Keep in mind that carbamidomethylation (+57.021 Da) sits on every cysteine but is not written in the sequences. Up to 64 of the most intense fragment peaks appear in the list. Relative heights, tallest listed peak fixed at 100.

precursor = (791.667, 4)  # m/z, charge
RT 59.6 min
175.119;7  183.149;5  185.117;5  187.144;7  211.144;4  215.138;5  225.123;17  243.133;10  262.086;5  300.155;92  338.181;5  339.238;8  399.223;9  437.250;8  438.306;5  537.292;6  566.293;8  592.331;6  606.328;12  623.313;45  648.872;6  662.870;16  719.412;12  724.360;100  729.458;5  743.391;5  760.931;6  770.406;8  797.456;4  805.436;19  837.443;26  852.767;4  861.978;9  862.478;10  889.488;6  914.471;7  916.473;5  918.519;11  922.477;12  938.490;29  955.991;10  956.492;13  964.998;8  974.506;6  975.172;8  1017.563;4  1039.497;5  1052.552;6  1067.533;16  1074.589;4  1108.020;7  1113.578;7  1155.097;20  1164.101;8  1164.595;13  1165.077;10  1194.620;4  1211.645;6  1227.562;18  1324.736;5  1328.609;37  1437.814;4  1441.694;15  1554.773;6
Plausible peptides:
#1 [+42.0106]-SIGVPIKVLHEAEGHIITCETITGEVYR, probability 99%
Molecular formula: C140H227N37O44S
Calculated monoisotopic mass: 3162.6383 Da
Intensity explained: 77%
Backbone bonds with an ion: 18 of 27
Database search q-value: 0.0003
From protein: Small nuclear ribonucleoprotein Sm D3 (SmD3, O44437)
Position in protein: 2-29
Taxon: Drosophila melanogaster
Measured neutral mass: 3162.639 Da
Residues the ladder does not order: S1-I2, P5-L9, E11-H15
Ion assignments: {"y1": 175.119, "y2": 338.181, "y3": 437.250, "y4": 566.293, "y5": 623.313, "y6": 724.360, "y7": 837.443, "y8": 938.490, "y9": 1067.533, "y10": 1227.562, "y11": 1328.609, "y12": 1441.694, "y13": 1554.773, "y18²⁺": 1039.497, "y19²⁺": 1108.020, "y24³⁺": 922.477, "y26³⁺": 974.506, "b2": 243.133, "b3": 300.155, "b4": 399.223, "b15²⁺": 805.436, "b15³⁺": 537.292, "b16²⁺": 861.978, "b17²⁺": 918.519, "b20²⁺": 1113.578, "b21²⁺": 1164.101, "b2-H2O": 225.123, "b21-H2O²⁺": 1155.097, "b22-H2O²⁺": 1211.645, "a2": 215.138, "internal-PI-CO": 183.149, "internal-PI": 211.144, "internal-TC": 262.086, "internal-PIK": 339.238, "internal-VPIK": 438.306, "b16²⁺ M+1": 862.478, "b21²⁺ M+1": 1164.595}

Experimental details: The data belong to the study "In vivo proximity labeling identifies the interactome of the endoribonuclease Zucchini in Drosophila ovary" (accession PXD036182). organism=Drosophila melanogaster. Proteolytic enzyme: trypsin. The measurements used Orbitrap Eclipse as the mass spectrometer and HCD for fragmentation.